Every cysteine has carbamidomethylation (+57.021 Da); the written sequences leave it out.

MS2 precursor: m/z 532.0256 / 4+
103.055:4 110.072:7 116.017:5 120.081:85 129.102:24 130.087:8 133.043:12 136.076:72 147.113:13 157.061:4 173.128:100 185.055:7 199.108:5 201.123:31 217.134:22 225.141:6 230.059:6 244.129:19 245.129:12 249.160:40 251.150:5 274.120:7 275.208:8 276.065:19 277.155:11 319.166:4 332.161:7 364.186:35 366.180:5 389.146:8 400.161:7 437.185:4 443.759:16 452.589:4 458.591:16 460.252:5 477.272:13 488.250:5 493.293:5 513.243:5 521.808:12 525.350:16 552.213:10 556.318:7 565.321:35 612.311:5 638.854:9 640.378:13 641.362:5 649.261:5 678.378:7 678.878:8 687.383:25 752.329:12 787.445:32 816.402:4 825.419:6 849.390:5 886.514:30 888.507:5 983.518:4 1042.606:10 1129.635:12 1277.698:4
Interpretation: SLYICDPFSGVVFDHLKK - 0.99
Elemental formula: C99H149N23O27S | Calculated monoisotopic mass: 2124.0714 Da | Error: +0.9 ppm | Matched intensity: 90% | Protein match: DNA topoisomerase 2-binding protein 1 (TOPBP1, Q92547) | Protein positions: 56-73 | Precursor neutral mass: 2124.073 Da
Peak assignments:
mz,ion
173.128,a2
120.081,imm. F
136.076,imm. Y
249.160,int LY-CO
565.321,y10²⁺
364.186,b3
787.445,y6
201.123,b2
886.514,y7
687.383,y12²⁺
129.102,y1-H2O
217.134,int PF-CO
244.129,int SGV
276.065,int CD
458.591,y12³⁺
443.759,y7²⁺
525.350,y4
640.378,y5
147.113,y1
477.272,b4
521.808,y9²⁺
245.129,int PF
1129.635,y10
752.329,b6
133.043,imm. C(cam)
277.155,int LY
1042.606,y9
552.213,int YICD
638.854,y11²⁺
275.208,y2
389.146,int ICD
678.878,y12-H2O²⁺ 13C
130.087,y1-NH3
332.161,int PFS
400.161,int FDH
110.072,imm. H
678.378,y12-H2O²⁺
556.318,y10-H2O²⁺
274.120,int IC
488.250,int PFSGV
493.293,y8²⁺
251.150,int HL
513.243,int FDHL
437.185,int YIC
816.402,y14-NH3²⁺

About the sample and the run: Taxonomy: Homo sapiens. Recorded for this sample: extract: whole proteome; method: triplex SILAC (light/medium/heavy), basic reversed-phase fractionation, Q Exactive; silac mix: light DMSO, medium lenalidomide 1 uM, heavy lenalidomide 10 uM; fraction: 02. Digestion was done with trypsin. Fragmentation was carried out by HCD.